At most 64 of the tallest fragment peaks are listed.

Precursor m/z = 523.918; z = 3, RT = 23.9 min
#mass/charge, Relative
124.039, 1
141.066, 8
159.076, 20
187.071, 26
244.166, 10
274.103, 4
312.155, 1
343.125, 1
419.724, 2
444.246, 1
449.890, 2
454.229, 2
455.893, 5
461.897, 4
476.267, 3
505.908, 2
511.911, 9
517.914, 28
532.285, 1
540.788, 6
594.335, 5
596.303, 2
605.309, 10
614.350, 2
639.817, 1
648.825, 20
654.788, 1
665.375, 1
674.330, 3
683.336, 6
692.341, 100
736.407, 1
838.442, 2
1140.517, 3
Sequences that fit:
- GESSEELSHGLAEPK | confident, 99%
Modified residues: none
Elemental formula: C65H104N18O27
Monoisotopic mass: 1568.7318 Da
Explained intensity: 85%
Bonds covered: 9 of 14
Neutral mass: 1568.732 Da
Marked peaks:
244.17	y2
444.25	y4
614.35	y6
838.44	y8
419.72	y8++
476.27	y9++
540.79	y10++
605.31	y11++
648.83	y12++
692.34	y13++
461.90	y13+++
187.07	b2
274.10	b3
596.30	y11-H2O++
639.82	y12-H2O++
683.34	y13-H2O++
343.13	b4-H2O
654.79	b13-H2O++
159.08	a2
517.91	precursor-H2O+++

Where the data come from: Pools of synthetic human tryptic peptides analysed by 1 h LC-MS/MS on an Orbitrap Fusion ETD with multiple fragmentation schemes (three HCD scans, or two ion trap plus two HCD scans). The sample: run type: standard. How were the ions fragmented? By HCD. The sample consists of synthetic peptides.